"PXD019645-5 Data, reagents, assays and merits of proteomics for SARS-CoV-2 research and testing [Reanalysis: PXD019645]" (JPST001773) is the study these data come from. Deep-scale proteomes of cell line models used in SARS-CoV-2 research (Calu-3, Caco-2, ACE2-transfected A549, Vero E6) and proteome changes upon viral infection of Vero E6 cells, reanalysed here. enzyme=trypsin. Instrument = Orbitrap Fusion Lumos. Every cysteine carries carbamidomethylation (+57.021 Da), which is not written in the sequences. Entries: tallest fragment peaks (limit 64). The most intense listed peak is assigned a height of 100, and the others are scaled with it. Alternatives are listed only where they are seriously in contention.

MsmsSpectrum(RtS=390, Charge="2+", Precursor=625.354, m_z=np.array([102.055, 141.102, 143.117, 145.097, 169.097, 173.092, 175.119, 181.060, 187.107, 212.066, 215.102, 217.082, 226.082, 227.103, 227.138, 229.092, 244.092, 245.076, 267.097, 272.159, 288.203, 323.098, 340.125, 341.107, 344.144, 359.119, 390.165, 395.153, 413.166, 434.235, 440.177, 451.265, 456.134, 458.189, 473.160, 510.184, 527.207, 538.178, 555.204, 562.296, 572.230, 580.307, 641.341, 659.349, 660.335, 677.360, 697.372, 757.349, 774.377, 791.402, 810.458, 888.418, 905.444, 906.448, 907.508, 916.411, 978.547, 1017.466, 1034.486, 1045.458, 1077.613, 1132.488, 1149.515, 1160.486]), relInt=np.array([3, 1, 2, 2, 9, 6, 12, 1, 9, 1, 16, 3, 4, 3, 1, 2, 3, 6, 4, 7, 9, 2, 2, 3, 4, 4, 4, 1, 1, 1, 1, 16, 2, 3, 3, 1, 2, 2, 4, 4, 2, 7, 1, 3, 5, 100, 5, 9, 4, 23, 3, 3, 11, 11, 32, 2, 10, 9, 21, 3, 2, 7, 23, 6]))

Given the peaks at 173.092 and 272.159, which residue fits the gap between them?
Subtraction gives 99.067, which matches the residue mass of valine (V) (99.068).

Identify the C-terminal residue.
R, arginine.

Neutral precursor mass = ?
1248.693 Da = 2 × (m/z − 1.00728).

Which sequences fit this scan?
TAVAPLGQLHSR (confidence 0.99)

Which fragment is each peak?
145.097 a(2); 173.092 b(2); 175.119 y(1); 272.159 b(3); 697.372 y(6); 810.458 y(7); 907.508 y(8); 978.547 y(9); 1077.613 y(10)

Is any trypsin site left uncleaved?
It has none.